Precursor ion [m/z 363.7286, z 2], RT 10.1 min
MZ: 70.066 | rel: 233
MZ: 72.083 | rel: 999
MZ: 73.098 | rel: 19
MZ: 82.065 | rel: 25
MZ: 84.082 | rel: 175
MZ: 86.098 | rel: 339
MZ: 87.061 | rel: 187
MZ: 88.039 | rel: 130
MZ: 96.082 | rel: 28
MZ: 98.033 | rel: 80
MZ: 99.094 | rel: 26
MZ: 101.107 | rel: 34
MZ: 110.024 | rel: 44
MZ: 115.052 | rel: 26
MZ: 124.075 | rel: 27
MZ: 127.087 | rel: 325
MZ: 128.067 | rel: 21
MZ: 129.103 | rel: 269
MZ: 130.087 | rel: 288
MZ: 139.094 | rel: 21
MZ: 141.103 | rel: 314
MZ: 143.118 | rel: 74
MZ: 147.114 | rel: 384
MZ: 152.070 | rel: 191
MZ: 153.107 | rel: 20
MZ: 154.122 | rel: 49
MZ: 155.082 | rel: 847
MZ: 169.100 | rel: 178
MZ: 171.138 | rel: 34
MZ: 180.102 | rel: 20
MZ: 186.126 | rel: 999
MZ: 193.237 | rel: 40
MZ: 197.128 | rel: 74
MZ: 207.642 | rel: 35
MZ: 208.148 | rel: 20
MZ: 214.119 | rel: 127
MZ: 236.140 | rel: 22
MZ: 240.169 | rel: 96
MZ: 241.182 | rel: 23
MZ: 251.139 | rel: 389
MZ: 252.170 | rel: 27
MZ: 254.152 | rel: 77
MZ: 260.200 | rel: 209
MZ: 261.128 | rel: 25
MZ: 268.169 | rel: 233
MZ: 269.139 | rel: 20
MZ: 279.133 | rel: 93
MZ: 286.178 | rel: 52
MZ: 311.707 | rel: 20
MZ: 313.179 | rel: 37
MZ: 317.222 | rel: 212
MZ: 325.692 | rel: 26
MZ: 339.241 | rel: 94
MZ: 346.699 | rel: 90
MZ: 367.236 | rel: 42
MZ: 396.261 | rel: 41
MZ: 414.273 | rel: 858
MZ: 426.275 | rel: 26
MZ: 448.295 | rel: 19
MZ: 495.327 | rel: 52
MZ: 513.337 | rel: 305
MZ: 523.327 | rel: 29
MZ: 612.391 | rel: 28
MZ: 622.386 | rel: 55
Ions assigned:
70.066 immonium P
72.083 immonium V
84.082 immonium K-17
86.098 immonium L/I
101.107 immonium K
127.087 int. PG-28
129.103 y1-18
130.087 y1-17
147.114 y1
155.082 int. PG
186.126 a2
197.128 int. VP
207.642 y4^2+
214.119 b2
254.152 int. VPG
260.200 y2
268.169 int. PGI
313.179 b3
317.222 y3
367.236 int. VPGI
396.261 y4-18
414.273 y4
513.337 y5
612.391 y6
Putative peptide: NVVPGIK
How sure: 99%
Formula: C33H59N9O9; Monoisotopic mass: 725.4436 Da; Precursor error: -1.3 ppm; Intensity explained: 72%; Bonds covered: 6 of 6; Organism: Apis mellifera; Neutral mass: 725.443 Da; Residues the ladder does not order: none

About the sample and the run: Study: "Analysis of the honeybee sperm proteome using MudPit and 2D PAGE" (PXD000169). Organism of origin: Apis mellifera. Experimental condition: material: sperm; time: adult male, 2-3 weeks after emergence; method: MudPIT, strong cation exchange then C18, Agilent QTOF. Protease used: trypsin.